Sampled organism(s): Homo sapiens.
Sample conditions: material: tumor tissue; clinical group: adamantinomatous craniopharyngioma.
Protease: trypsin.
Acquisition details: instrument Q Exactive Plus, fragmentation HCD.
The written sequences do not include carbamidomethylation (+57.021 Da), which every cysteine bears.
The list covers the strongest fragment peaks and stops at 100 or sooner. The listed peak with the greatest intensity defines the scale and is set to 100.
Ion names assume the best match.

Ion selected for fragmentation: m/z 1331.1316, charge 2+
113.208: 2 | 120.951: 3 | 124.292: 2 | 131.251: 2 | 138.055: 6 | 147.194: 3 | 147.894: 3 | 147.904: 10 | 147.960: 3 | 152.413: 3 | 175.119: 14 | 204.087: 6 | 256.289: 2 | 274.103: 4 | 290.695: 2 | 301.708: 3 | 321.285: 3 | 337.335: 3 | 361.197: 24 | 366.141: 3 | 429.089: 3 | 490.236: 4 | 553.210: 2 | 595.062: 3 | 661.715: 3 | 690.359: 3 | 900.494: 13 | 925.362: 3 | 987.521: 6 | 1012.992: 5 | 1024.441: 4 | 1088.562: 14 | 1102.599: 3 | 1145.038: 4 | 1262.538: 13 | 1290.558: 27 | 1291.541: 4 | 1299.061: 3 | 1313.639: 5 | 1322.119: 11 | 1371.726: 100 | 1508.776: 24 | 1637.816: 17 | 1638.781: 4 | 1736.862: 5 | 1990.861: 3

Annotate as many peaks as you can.
y1 175.119
y2 361.197
y3 490.236
y5 690.359
y7 900.494
y8 987.521
y9 1088.562
y12 1371.726
y13 1508.776
y14 1637.816
y17++ 1012.992
y19++ 1145.038
b3 274.103
b8 925.362
b9 1024.441
b11 1290.558
a11 1262.538
p-H2O++ 1322.119

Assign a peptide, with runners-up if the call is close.
SGEVYTCQVEHPSVTSPLTVEWR, 99%

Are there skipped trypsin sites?
Zero missed sites.